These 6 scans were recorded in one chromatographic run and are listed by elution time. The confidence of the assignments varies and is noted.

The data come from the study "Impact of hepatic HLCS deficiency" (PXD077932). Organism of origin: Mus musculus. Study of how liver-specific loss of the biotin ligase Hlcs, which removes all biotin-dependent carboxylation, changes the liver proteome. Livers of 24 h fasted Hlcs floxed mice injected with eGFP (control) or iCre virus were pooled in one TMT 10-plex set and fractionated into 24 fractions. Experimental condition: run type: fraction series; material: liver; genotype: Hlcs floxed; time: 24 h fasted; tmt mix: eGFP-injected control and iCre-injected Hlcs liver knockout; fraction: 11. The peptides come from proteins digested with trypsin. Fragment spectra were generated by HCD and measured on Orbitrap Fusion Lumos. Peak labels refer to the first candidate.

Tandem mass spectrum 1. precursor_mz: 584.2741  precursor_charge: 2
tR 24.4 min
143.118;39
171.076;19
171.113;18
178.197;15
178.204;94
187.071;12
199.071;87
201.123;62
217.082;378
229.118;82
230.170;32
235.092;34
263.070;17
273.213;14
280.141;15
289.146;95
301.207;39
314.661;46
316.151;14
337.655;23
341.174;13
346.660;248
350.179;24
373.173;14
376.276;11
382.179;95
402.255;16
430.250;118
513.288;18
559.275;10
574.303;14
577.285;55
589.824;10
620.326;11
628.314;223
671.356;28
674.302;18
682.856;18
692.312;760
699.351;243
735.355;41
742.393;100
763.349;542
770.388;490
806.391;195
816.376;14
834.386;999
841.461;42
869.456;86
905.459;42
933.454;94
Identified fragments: b6 at 834.386; b4 at 692.312; b5 at 763.349; b6-CH4SO at 770.388; y2-H2O at 217.082; b5-CH4SO at 699.351; b4-CH4SO at 628.314; a6 at 806.391; b2 at 430.250; b7 at 933.454; b7-CH4SO at 869.456; int(VE) at 229.118; int(VE-CO) at 201.123; b3 at 577.285; a7 at 905.459; a5 at 735.355; int(AV-CO) at 143.118; b1 at 301.207; y2 at 235.092; whole tag at 230.170; b3-CH4SO at 513.288; int(AV) at 171.113; b4-H2O at 674.302; int(M[Oxidation]D) at 263.070; a2 at 402.255; b6-H2O at 816.376; y3-H2O at 316.151; a1 at 273.213; int(DA) at 187.071; b3-H2O at 559.275
Peptide call: [TMT6plex]-AEM[Oxidation]DAAVES (0.99)
Formula: C44[13C]4H79N10[15N]O20S
Theoretical neutral mass: 1166.5328 Da
Protein's organism: Mus musculus
Observed mass: 1166.534 Da

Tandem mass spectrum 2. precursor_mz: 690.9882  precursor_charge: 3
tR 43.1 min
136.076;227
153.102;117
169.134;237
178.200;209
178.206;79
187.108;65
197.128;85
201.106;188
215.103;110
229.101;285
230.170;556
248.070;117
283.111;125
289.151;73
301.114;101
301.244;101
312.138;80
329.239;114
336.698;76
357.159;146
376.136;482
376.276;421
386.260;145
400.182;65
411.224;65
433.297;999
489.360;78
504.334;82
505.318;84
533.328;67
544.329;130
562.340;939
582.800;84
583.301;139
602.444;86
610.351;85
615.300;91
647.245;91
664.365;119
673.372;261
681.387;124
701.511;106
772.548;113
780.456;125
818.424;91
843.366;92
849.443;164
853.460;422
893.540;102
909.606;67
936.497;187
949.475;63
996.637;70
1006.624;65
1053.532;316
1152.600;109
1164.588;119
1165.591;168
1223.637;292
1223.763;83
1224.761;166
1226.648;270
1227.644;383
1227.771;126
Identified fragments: y2 at 433.297; y3 at 562.340; whole tag at 230.170; int(PM[Oxidation]M) at 376.136; y5 at 853.460; y1 at 376.276; y4-NH3 at 673.372; immonium Y at 136.076; y8-CH4SO+i at 1165.591; int(C[Carbamidomethyl]PV) at 357.159; y3-H2O at 544.329; y8-CH4SO at 1164.588; b2 at 215.103; int(DGQ) at 301.114; b8 at 843.366; b6 at 647.245; y4-H2O^2 at 336.698; b4 at 400.182; a2 at 187.108
Peptide call: VDGQSC[Carbamidomethyl]PVPM[Oxidation]MYQEGK[TMT6plex] (0.50); VDGQSC[Carbamidomethyl]PVPMM[Oxidation]YQEGK[TMT6plex] (0.50)
Positional isomers that this scan does not fully resolve.
Protein's organism: Mus musculus
Observed mass: 2069.943 Da

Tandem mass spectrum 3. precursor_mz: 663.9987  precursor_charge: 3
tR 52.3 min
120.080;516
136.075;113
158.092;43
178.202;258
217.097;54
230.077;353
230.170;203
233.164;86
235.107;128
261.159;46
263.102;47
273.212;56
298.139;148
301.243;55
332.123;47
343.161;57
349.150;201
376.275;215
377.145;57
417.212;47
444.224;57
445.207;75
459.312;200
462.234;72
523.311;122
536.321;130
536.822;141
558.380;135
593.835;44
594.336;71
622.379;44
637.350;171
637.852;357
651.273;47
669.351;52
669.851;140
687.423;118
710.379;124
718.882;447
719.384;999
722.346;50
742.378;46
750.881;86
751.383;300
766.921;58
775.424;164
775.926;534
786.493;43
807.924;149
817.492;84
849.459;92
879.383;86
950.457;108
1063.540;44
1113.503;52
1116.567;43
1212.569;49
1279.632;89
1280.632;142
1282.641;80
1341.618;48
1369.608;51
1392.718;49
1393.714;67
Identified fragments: immonium F at 120.080; y10-CH4SO^2 at 718.882; b3 at 230.077; y1 at 376.275; whole tag at 230.170; a4 at 349.150; y2-CH4SO at 459.312; y9-CH4SO^2 at 637.350; y3-CH4SO at 558.380; y2 at 523.311; y4-CH4SO at 687.423; immonium Y at 136.075; y10^2 at 750.881; b4 at 377.145; y9^2 at 669.351; y3 at 622.379; y5-CH4SO at 786.493
Peptide call: GGDFLYSDREVEVM[Oxidation]K[TMT6plex] (0.85); none of these (0.15)
Formula: C84[13C]4H137N20[15N]O29S
Theoretical neutral mass: 1988.9716 Da
Protein's organism: Mus musculus
Observed mass: 1988.974 Da

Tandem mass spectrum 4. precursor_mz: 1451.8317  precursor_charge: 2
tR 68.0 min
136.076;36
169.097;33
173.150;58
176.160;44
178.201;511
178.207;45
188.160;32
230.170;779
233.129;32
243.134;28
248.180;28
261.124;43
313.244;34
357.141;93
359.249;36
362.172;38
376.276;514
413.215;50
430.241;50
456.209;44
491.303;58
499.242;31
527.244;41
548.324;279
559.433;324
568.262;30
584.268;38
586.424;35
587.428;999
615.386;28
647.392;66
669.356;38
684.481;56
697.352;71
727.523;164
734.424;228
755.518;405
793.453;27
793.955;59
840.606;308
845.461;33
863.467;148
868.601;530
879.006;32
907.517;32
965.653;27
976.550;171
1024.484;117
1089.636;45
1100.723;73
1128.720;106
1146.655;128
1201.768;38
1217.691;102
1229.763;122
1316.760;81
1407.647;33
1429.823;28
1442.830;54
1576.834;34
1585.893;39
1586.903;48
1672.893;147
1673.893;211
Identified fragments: b1 at 587.428; whole tag at 230.170; b4 at 868.601; y1 at 376.276; b3 at 755.518; a1 at 559.433; a4 at 840.606; y3 at 548.324; y5 at 734.424; y15+i at 1673.893; y7 at 976.550; a3 at 727.523; y6 at 863.467; y15 at 1672.893; y9 at 1146.655; b7 at 1229.763; b6 at 1128.720; y10 at 1217.691; int(PGSD) at 357.141; y11 at 1316.760; a6 at 1100.723; y4 at 647.392; b11^2+i at 793.955; y2 at 491.303; b2 at 684.481; b11+i at 1586.903; y8 at 1089.636; int(PGSDV) at 456.209; int(PY) at 261.124; int(PGSDVA) at 527.244; b11 at 1585.893; a7 at 1201.768; int(PYT) at 362.172; y1-NH3 at 359.249; immonium Y at 136.076; int(PA) at 169.097; y6-H2O at 845.461; int(PY-CO) at 233.129; int(IE) at 243.134; b11^2 at 793.453; b5 at 965.653
Peptide call: [TMT6plex]-K[TMT6plex]PALPYTPGSDVAGIIESVGDK[TMT6plex] at M+1 (0.99)
Formula: C123[13C]12H220N27[15N]3O39
Theoretical neutral mass: 2900.6468 Da
Protein's organism: Mus musculus
Observed mass: 2901.649 Da (M+1 peak)

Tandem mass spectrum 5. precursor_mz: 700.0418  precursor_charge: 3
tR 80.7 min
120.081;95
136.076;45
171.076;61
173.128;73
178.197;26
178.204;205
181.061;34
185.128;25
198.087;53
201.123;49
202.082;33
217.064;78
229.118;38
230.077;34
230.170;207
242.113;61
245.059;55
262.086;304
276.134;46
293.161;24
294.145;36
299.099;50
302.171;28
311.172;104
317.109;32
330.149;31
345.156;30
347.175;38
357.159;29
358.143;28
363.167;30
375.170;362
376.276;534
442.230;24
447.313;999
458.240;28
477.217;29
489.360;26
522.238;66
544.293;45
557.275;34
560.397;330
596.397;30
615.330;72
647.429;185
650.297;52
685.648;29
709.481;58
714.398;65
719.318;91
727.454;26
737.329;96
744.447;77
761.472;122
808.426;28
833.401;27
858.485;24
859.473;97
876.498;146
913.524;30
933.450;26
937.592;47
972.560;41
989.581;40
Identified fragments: y2 at 447.313; y1 at 376.276; b3 at 375.170; y3 at 560.397; b2 at 262.086; whole tag at 230.170; y4 at 647.429; y6 at 876.498; y5 at 761.472; b3-CH4SO at 311.172; y6-NH3 at 859.473; b6 at 737.329; immonium F at 120.081; b6-H2O at 719.318; y5-NH3 at 744.447; int(SI-CO) at 173.128; b4 at 522.238; b2-NH3 at 245.059; b2-CH4SO at 198.087; b5 at 650.297; int(DNS-H2O) at 299.099; int(SI) at 201.123; int(FQ) at 276.134; y7-NH3 at 972.560; y7 at 989.581; int(LD) at 229.118; a3 at 347.175; int(DN) at 230.077; int(NS) at 202.082; int(DNS) at 317.109; int(FQS) at 363.167; int(FQS-H2O) at 345.156; b3-H2O at 357.159; b4-CH4SO at 458.240; b3-NH3 at 358.143; int(SIT) at 302.171; b8-H2O at 933.450; int(AL) at 185.128; y6-H2O at 858.485
Peptide call: M[Oxidation]NLFQSITSALDNSLAK[TMT6plex] (0.99)
Formula: C88[13C]4H153N22[15N]O30S
Theoretical neutral mass: 2097.0979 Da
Protein's organism: Mus musculus
Observed mass: 2097.104 Da

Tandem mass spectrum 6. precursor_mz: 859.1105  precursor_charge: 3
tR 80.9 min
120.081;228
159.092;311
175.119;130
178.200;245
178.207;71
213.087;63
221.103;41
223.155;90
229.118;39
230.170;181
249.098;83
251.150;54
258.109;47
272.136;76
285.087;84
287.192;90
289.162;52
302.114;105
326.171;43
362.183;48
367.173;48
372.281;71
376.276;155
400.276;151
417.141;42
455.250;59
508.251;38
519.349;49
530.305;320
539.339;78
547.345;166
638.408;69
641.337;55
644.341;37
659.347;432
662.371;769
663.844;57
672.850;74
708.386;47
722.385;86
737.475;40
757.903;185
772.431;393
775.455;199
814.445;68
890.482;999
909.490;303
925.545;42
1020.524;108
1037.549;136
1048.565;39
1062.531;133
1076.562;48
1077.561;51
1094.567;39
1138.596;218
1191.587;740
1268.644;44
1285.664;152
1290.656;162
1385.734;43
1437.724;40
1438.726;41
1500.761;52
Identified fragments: b6 at 890.482; b4 at 662.371; b8 at 1191.587; y6 at 659.347; y7 at 772.431; y5 at 530.305; immonium W at 159.092; y8 at 909.490; immonium F at 120.081; y10 at 1138.596; b5 at 775.455; whole tag at 230.170; b3 at 547.345; b9 at 1290.656; y11 at 1285.664; b2 at 400.276; y9 at 1037.549; y1 at 175.119; y9-NH3 at 1020.524; int(DW) at 302.114; int(HI-CO) at 223.155; b1 at 287.192; y2-NH3 at 272.136; a2 at 372.281; y8^2 at 455.250; y6-H2O at 641.337; int(HI) at 251.150; y2 at 289.162; b7+i at 1077.561; a3 at 519.349; b7 at 1076.562; int(TQH) at 367.173; int(EGA) at 258.109; y11-NH3 at 1268.644; int(DWD) at 417.141; b10+i at 1438.726; b10 at 1437.724; int(DL) at 229.118; a7 at 1048.565; int(QHIE) at 508.251
Peptide call: [TMT6plex]-GLFDLDWDVFTQHIEGAINR (0.99)
Formula: C115[13C]4H176N29[15N]O34
Theoretical neutral mass: 2574.3070 Da
Protein's organism: Mus musculus
Observed mass: 2574.310 Da